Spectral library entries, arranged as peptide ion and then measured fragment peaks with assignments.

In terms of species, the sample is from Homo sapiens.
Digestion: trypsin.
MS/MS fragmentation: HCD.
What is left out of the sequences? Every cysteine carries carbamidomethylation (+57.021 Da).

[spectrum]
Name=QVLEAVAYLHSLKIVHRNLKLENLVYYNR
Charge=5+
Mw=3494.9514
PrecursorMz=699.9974
m/z & Height & label \\
615.288 & 100 & y4 \\
696.794 & 78 & p-NH3 5+ isotope \\
696.595 & 74 & p-NH3 5+ \\
696.992 & 54 & p-NH3 5+ 2nd isotope \\
714.355 & 53 & y5 \\
696.398 & 49 & p-H2O 5+ \\
757.680 & 48 &  \\
200.139 & 40 & a2 \\
243.133 & 36 & LE internal \\
183.113 & 31 &  \\
757.435 & 28 &  \\
785.444 & 26 &  \\
715.386 & 26 &  \\
952.876 & 25 & y23 3+ \\
785.686 & 25 &  \\
739.919 & 25 &  \\
715.160 & 25 &  \\
697.197 & 25 & p-NH3 5+ 3rd isotope \\
837.141 & 24 & y20 3+ \\
818.214 & 23 &  \\
789.941 & 23 &  \\
136.076 & 22 & imm. Y \\
791.788 & 21 & y19 3+ isotope \\
452.222 & 19 & y3 \\
790.189 & 19 &  \\
817.963 & 18 &  \\
656.371 & 18 &  \\
693.388 & 18 & b7-H2O \\
228.134 & 17 & b2 \\
215.138 & 17 & LE-CO internal \\
714.903 & 16 &  \\
739.667 & 16 &  \\
1009.574 & 16 & y25 3+ \\
182.129 & 16 &  \\
692.406 & 15 &  \\
874.835 & 15 & y21 3+ \\
785.195 & 15 &  \\
314.171 & 15 & LEA internal \\
692.155 & 15 &  \\
789.693 & 14 &  \\
785.926 & 14 &  \\
324.190 & 14 & b3-NH3 \\
791.457 & 13 & y19 3+ \\
827.441 & 13 & y6 \\
941.479 & 13 & y7 \\
185.165 & 12 & VL-CO internal \\
315.039 & 11 &  \\
231.096 & 11 &  \\
1168.417 & 10 &  \\
210.124 & 10 & b2-H2O \\
985.900 & 10 & y24 3+ \\
203.102 & 10 &  \\
929.194 & 10 & y22 3+ \\
716.921 & 10 &  \\
120.081 & 9 &  \\
691.902 & 9 &  \\
717.173 & 9 &  \\
693.194 & 9 &  \\
685.157 & 9 &  \\
175.119 & 8 & y1 \\
110.071 & 8 & imm. H \\
213.159 & 8 & VL internal \\
1086.632 & 8 & y17 2+ \\
1187.195 & 8 &  \\
P(correct): 99%

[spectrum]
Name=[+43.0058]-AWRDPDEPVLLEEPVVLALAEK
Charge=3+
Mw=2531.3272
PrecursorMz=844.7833
m/z & Height & label \\
913.381 & 100 & b7 \\
1109.504 & 71 & b9 \\
939.589 & 60 & y9 \\
784.340 & 32 & b6 \\
197.128 & 31 & PV internal \\
1222.592 & 26 & b10 \\
531.317 & 18 & y5 \\
644.401 & 18 & y6 \\
296.196 & 17 & PVV internal \\
199.180 & 14 &  \\
743.463 & 14 & y7 \\
1223.580 & 14 &  \\
1081.507 & 13 & a9 \\
460.278 & 12 & y4 \\
243.133 & 11 & LE internal \\
505.720 & 11 & b8 2+ \\
1068.635 & 10 & y10 \\
480.317 & 10 & PVVLA internal \\
2391.606 & 10 &  \\
2139.357 & 10 &  \\
664.445 & 10 &  \\
1578.306 & 9 &  \\
572.252 & 9 & b4 \\
347.195 & 9 & y3 \\
772.332 & 8 &  \\
852.486 & 8 &  \\
230.913 & 6 &  \\
P(correct): 99%